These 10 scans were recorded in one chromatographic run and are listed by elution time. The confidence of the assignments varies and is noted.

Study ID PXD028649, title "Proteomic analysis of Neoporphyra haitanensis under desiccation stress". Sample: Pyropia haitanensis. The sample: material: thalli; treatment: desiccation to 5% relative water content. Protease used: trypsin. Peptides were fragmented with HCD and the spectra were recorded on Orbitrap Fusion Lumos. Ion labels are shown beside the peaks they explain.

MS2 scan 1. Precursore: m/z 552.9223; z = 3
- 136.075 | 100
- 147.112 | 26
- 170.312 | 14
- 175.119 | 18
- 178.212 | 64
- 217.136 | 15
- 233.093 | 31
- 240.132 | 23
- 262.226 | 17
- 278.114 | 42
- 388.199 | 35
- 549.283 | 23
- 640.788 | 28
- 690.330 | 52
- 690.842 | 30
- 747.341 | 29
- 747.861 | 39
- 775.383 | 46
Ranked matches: unassigned

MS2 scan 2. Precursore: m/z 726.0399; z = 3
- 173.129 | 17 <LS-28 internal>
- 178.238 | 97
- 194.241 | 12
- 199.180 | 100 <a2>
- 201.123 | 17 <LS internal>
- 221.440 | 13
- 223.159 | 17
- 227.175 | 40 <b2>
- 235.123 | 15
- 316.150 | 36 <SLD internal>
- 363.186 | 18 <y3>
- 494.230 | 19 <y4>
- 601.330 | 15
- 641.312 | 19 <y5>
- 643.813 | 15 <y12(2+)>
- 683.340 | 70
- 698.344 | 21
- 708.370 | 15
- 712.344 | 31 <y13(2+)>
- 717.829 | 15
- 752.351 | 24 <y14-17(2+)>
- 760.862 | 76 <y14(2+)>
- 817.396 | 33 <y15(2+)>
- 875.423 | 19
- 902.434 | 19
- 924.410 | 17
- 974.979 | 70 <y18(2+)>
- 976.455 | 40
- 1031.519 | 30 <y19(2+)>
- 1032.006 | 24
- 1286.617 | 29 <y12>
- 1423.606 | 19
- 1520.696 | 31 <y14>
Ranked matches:
  ILSLDLPHGGHLSHGFMTDK via the M+1 peak (probable, 90%)
Modifications: none; Calculated monoisotopic mass: 2174.0943 Da; Bond coverage: 9 of 19

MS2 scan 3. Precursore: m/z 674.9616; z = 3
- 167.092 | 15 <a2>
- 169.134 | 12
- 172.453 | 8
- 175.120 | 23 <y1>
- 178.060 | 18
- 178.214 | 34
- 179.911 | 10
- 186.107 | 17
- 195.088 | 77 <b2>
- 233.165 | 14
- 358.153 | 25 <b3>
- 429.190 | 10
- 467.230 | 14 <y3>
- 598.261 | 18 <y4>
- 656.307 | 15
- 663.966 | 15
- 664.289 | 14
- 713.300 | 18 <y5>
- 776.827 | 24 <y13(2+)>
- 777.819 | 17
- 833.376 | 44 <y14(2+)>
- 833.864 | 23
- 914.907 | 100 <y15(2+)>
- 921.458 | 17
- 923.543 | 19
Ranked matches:
  GHYLNVTAATMEDMYER plus a sodium ion in place of a proton (+21.982 Da), site not determined (uncertain, 40%)
  something else (uncertain, 60%)

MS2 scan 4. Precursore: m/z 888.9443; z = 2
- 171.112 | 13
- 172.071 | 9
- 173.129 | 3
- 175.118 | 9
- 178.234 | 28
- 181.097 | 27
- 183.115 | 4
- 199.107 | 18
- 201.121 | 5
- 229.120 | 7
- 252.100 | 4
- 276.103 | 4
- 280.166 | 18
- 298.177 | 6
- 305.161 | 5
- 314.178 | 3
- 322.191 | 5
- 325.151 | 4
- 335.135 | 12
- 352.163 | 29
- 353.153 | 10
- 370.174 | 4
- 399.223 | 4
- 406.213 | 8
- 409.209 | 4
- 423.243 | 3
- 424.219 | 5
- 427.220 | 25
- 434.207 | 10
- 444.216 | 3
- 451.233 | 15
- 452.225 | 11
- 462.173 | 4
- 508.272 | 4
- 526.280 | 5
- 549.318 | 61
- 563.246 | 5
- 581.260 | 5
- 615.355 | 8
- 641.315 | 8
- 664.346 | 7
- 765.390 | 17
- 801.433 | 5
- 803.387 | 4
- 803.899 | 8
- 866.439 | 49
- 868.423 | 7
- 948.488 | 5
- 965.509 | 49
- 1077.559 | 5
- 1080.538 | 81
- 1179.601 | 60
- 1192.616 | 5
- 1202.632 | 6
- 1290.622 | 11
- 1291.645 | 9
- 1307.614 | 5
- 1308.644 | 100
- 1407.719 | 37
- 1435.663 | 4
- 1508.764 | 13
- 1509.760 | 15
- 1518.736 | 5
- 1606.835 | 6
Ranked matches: unknown

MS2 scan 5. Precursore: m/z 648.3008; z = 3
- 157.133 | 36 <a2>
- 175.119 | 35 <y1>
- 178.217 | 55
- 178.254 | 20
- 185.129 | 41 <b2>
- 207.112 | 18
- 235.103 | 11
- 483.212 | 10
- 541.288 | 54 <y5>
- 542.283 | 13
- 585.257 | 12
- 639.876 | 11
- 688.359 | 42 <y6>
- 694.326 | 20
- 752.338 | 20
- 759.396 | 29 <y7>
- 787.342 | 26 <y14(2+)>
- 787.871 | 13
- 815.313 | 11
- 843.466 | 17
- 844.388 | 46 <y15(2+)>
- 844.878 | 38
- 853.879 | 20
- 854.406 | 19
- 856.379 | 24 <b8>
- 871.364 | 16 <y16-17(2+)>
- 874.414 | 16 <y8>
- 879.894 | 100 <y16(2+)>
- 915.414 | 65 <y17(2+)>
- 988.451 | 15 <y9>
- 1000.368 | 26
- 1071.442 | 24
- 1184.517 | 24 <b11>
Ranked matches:
  LAANADMFVNDAFGTAHR and a sodium ion in place of a proton (+21.982 Da), position not fixed by the fragments (probable, 90%)

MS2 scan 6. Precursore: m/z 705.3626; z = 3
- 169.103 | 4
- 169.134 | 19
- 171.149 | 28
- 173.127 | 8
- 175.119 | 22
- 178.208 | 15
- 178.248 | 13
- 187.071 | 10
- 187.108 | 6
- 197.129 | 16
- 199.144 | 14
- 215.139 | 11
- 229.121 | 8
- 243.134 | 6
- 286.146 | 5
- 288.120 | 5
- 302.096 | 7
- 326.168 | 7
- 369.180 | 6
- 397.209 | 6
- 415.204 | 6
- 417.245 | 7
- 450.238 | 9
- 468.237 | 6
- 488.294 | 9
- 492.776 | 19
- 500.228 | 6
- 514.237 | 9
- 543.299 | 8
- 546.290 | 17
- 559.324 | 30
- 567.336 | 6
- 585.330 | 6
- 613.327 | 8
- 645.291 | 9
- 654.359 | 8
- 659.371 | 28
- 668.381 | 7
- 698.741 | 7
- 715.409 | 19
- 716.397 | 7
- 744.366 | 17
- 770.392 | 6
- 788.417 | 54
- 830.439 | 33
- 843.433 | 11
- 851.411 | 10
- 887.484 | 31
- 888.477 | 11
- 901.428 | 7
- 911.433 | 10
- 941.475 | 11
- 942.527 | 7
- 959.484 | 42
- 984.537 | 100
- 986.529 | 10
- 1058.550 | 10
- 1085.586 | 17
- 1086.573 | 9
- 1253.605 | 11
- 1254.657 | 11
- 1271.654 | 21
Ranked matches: no reliable match

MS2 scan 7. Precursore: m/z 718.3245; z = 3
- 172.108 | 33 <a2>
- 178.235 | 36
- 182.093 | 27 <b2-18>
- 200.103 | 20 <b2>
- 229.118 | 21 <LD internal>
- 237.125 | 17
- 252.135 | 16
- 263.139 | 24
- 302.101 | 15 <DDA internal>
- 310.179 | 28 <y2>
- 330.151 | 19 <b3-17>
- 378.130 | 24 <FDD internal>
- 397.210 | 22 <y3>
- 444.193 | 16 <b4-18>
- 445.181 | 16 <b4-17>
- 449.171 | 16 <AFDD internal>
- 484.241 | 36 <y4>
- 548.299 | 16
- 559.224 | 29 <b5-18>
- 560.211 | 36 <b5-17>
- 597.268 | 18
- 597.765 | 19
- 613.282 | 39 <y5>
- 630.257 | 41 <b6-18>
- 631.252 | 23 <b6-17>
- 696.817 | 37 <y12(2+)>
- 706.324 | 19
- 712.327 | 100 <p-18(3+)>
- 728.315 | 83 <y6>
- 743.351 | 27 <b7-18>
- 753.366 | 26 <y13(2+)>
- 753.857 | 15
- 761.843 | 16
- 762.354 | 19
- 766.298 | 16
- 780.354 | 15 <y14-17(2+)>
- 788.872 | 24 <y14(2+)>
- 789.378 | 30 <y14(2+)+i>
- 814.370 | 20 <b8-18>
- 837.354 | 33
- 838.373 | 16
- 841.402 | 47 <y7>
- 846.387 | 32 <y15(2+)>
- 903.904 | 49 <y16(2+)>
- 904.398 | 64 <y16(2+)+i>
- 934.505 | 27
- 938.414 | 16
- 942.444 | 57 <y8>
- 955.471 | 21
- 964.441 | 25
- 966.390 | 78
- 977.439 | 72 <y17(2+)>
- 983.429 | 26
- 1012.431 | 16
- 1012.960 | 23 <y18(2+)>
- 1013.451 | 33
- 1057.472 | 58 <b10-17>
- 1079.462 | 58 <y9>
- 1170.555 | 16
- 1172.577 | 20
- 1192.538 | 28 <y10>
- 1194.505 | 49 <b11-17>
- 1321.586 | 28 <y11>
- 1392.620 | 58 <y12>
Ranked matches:
  QAFDDAIAELDTLDESSYK with a sodium ion in place of a proton (+21.982 Da) (unlocalised) (probable, 90%)

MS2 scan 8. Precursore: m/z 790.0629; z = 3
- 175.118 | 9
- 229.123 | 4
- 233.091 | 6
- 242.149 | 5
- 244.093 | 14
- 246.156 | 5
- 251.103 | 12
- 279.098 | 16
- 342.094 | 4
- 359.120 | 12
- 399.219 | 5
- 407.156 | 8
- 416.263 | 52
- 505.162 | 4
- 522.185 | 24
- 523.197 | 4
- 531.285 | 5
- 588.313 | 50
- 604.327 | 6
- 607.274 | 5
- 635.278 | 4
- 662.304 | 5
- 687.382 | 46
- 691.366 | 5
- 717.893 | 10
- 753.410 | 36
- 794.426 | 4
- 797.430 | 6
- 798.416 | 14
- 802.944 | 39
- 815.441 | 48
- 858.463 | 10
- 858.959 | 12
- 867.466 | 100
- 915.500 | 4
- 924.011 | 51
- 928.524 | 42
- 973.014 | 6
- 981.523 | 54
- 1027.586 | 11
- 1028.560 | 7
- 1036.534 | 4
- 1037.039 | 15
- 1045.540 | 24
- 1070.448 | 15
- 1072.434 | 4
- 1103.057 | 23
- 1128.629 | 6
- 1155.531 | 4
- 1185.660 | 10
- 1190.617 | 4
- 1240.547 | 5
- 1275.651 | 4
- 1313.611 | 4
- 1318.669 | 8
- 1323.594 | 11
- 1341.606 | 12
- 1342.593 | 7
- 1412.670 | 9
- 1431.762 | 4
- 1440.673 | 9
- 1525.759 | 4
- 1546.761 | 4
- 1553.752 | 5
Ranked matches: none found

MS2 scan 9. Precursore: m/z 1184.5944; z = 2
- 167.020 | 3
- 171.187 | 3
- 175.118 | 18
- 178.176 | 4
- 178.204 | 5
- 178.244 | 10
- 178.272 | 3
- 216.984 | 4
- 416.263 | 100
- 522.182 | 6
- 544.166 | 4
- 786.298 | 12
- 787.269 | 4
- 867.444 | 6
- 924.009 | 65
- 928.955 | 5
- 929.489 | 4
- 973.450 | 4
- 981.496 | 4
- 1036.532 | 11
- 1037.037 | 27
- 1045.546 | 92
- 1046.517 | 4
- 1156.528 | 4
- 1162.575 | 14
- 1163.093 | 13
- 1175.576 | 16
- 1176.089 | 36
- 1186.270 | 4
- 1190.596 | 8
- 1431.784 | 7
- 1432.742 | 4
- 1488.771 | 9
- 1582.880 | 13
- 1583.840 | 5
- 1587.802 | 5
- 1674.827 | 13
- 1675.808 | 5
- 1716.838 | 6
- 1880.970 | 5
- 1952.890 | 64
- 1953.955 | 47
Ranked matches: unassigned

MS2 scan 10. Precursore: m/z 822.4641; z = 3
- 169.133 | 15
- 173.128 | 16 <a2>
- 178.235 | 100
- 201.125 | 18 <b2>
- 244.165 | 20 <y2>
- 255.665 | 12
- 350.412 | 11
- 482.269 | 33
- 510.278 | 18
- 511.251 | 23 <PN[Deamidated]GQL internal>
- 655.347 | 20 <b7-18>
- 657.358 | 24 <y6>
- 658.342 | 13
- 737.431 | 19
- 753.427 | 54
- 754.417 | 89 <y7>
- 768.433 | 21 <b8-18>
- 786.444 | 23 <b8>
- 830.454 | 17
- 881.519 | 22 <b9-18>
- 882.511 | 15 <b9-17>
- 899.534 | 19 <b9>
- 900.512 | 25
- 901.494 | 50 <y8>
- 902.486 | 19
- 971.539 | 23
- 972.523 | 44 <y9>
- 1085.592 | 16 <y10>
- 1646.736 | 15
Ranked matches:
  SIGSVTQIIGPVLDIAFPN[Deamidated]GQLPK (favoured, 80%)
  something else (outside chance, 20%)